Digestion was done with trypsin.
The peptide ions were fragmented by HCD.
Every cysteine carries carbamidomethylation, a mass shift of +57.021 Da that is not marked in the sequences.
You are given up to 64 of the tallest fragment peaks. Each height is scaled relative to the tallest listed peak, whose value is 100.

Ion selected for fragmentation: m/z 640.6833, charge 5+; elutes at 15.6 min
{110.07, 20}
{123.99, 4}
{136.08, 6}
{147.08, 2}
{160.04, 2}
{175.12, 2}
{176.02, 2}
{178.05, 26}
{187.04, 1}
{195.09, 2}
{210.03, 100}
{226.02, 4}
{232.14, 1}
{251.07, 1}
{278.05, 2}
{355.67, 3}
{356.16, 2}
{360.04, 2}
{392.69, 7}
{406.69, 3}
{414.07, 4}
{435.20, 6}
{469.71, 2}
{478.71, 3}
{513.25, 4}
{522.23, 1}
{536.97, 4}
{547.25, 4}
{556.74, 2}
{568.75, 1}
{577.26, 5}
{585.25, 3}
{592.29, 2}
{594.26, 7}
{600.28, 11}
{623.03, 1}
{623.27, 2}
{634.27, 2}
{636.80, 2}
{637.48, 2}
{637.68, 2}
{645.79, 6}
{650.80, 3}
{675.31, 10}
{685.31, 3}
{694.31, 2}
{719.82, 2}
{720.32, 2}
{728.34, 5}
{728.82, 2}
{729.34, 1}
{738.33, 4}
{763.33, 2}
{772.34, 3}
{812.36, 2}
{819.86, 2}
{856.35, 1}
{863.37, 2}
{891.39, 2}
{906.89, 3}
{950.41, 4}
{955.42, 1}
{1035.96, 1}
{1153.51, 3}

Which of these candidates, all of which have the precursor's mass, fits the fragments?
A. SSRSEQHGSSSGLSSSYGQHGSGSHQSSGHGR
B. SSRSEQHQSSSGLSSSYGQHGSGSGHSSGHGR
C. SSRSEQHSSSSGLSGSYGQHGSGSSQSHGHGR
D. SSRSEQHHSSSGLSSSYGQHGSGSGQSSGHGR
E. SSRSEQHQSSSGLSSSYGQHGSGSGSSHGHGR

It's A: SSRSEQHGSSSGLSSSYGQHGSGSHQSSGHGR. A count of matched b and y ions gives 25 for A, 9 for B, 14 for C, 10 for D and 7 for E.

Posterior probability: 0.99
Peak identities:
y1 175.12
y2 232.14
y5 513.25
y6 600.28
y7 728.34
y12 1153.51
y12²⁺ 577.26
y13²⁺ 645.79
y15²⁺ 738.33
y16²⁺ 819.86
y17²⁺ 863.37
y18²⁺ 906.89
y19²⁺ 950.41
y31⁵⁺ 623.27
b5 547.25
b6 675.31
b7 812.36
b7²⁺ 406.69
b8²⁺ 435.20
b9²⁺ 478.71
b10²⁺ 522.23
b12²⁺ 594.26
b13²⁺ 650.80
b14²⁺ 694.31
b18²⁺ 891.39
b19²⁺ 955.42
y7-H2O²⁺ 355.67
y7-NH3²⁺ 356.16
y12-NH3²⁺ 568.75
b9-H2O²⁺ 469.71
b11-H2O²⁺ 556.74
b12-H2O²⁺ 585.25
b14-H2O²⁺ 685.31
b15-H2O²⁺ 728.82
b16-H2O²⁺ 772.34
a2 147.08
internal HG 195.09
immonium H 110.07
immonium Y 136.08